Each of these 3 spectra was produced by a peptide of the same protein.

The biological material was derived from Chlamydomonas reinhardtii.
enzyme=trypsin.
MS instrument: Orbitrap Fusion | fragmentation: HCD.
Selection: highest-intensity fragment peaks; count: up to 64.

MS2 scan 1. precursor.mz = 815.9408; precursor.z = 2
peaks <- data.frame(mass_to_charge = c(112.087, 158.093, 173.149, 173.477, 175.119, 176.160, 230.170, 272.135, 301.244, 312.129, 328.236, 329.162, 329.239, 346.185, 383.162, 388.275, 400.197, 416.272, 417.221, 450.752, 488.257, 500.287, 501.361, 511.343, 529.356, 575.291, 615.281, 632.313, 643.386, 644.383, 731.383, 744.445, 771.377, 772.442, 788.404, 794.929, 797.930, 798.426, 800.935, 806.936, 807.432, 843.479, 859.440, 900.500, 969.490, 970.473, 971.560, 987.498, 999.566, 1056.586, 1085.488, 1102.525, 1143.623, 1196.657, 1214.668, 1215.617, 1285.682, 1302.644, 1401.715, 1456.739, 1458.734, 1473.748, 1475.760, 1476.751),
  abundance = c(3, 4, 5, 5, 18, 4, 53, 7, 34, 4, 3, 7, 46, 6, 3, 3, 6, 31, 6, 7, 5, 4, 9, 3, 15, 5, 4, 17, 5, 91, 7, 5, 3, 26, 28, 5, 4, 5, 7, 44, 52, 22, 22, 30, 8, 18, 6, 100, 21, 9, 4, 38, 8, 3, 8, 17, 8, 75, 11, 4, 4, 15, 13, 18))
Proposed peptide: (+229.16)-VSIDQAGVGSAAGNR (confidence 0.99)
Assigned peaks: 987.498 y11, 644.383 b4, 1302.644 y14, 230.170 cleaved tag, 807.432 precursor-17^2+, 329.239 b1, 806.936 precursor-18^2+, 1102.525 y12, 301.244 a1, 416.272 b2, 900.500 b7, 788.404 y9, 772.442 b5, 859.440 y10, 843.479 b6, 999.566 b8, 970.473 y11-17, 175.119 y1, 1215.617 y13, 632.313 y7, 529.356 b3, 501.361 a3, 1056.586 b9, 1214.668 b11, 1143.623 b10, 969.490 y11-18, 272.135 y2-17, 329.162 y3-17, 731.383 y8, 400.197 y4-17, 417.221 y4, 346.185 y3, 575.291 y6, 488.257 y5, 744.445 a5, 615.281 y7-17, 158.093 y1-17, 388.275 a2, 112.087 Imm-R-17, 771.377 y9-17, 511.343 b3-18, 1196.657 b11-18

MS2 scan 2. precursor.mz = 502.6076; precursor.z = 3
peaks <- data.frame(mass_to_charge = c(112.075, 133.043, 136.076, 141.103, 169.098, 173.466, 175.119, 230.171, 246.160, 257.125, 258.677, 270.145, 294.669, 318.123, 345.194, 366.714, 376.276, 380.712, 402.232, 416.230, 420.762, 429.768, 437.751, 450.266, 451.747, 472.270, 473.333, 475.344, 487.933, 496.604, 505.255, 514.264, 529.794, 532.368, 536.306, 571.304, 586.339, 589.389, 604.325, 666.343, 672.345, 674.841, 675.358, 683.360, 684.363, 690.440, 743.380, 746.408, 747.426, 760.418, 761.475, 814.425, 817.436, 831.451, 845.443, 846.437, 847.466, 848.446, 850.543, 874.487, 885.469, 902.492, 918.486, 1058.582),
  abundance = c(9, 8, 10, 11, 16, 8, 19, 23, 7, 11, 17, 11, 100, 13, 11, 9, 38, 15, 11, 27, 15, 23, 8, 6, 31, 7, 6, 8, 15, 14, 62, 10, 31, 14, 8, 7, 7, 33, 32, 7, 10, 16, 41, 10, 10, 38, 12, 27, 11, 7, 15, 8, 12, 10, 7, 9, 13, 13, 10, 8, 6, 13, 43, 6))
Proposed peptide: (+229.16)-RSDTAAAVGLC(+57.02)R (confidence 0.99)
Assigned peaks: 294.669 b3^2+, 505.255 y4, 918.486 y9, 675.358 y6, 604.325 y5, 529.794 b9^2+, 451.747 b7^2+, 746.408 y7, 416.230 b6^2+, 230.171 cleaved tag, 175.119 y1, 380.712 b5^2+, 496.604 precursor-18^3+, 902.492 b7, 318.123 y2-17, 817.436 y8, 345.194 b4^2+, 831.451 b6, 672.345 b4-17, 133.043 Imm-C(cam), 814.425 b6-17, 666.343 b11^2+, 586.339 b10^2+, 571.304 b3-17, 760.418 b5, 1058.582 b9, 885.469 b7-17

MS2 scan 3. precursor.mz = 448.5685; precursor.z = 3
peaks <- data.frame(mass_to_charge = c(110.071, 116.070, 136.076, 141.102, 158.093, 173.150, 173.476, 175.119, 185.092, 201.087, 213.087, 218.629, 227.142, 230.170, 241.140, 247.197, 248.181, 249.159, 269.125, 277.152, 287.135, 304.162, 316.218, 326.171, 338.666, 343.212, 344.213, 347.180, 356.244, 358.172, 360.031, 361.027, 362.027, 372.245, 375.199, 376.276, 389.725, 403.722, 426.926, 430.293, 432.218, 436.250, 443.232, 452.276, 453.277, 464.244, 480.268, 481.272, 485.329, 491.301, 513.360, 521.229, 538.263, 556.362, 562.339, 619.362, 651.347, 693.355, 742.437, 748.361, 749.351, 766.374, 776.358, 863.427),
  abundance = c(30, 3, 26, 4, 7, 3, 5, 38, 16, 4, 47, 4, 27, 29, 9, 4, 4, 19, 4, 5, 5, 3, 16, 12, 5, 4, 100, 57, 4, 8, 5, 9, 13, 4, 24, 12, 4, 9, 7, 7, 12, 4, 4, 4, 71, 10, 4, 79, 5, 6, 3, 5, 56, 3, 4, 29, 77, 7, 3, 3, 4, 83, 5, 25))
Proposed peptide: (+229.16)-NHPDLYAER (confidence 0.99)
Assigned peaks: 344.213 b1, 766.374 y6, 481.272 b2, 651.347 y5, 453.277 a2, 347.180 b4^2+, 538.263 y4, 213.087 int(PD), 175.119 y1, 110.071 Imm-H, 230.170 cleaved tag, 136.076 Imm-Y, 863.427 y7, 375.199 y3, 316.218 a1, 185.092 int(PD-28), 432.218 y7^2+, 326.171 int(PDL), 464.244 b2-17, 241.140 b2^2+, 403.722 b5^2+, 358.172 y3-17, 693.355 b4, 158.093 y1-17, 287.135 y2-17, 338.666 b4-17^2+, 201.087 int(AE), 749.351 y6-17, 748.361 y6-18, 304.162 y2

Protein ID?
Peptidase M11 gametolysin domain-containing protein (CHLRE_03g170850v5, A0A2K3DX32).

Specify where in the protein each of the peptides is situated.
NHPDLYAER (349-357), VSIDQAGVGSAAGNR (520-534), RSDTAAAVGLCR (619-630).

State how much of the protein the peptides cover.
Of the 653 residues in the protein, the peptides cover 36, or 6%.